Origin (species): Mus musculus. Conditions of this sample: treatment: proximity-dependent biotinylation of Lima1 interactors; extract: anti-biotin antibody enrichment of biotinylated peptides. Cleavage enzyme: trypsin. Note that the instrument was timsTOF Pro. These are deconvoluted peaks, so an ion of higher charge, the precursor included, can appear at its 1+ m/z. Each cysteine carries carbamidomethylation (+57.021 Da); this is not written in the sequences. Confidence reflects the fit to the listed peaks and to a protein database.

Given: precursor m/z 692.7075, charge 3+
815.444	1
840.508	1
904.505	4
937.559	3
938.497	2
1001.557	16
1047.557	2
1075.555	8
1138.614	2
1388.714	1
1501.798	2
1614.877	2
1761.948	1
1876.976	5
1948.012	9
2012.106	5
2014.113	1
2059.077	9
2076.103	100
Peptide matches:
* KADFILSYHPPIFRPM(+15.99)K, probability 99%
Elemental formula: C99H150N24O23S | Share of listed intensity explained: 91%
Ions assigned: y7-CH4SO at 840.508, y7 at 904.505, y8-CH4SO at 937.559, b8 at 938.497, y8 at 1001.557, a9 at 1047.557, b9 at 1075.555, y9 at 1138.614, y11 at 1388.714, y12 at 1501.798, y13 at 1614.877, y14 at 1761.948, y15 at 1876.976, y16 at 1948.012, precursor at 2076.103